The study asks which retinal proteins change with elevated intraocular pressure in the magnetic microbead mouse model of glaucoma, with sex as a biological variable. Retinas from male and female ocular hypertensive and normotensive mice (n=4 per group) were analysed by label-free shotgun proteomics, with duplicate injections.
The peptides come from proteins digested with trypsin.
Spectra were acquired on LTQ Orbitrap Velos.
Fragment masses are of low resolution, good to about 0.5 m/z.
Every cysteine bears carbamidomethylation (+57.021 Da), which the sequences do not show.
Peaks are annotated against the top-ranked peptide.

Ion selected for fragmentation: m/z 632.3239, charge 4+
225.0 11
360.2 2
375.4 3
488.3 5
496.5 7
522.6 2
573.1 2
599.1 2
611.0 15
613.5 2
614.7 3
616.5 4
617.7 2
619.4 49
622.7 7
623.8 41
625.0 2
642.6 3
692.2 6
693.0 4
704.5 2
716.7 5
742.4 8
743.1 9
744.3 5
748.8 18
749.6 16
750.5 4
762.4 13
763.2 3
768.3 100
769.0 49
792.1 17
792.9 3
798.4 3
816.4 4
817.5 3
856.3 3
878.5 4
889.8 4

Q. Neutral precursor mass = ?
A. By the relation M = (m/z − 1.00728) × 4, M is 2525.266 Da.

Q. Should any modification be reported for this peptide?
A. No modification to report.

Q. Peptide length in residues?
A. 23 residues long.

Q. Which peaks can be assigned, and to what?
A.
* 360.2 = y3+ +GKR
* 488.3 = y4+ +Q
* 375.4 = y6++ +NF
* 878.5 = y7+ +E
* 792.1 = y13++
* 225.0 = b2+ +SH
* 816.4 = b9+
* 798.4 = b9-H2O+
* 762.4 = y21-H2O+++ or y21-NH3+++
* 768.3 = b15++ or y21+++
* 817.5 = b9+ isotope

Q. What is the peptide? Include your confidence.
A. SHGGLGGSYKVTVYELENFQGKR
Probability correct: 99%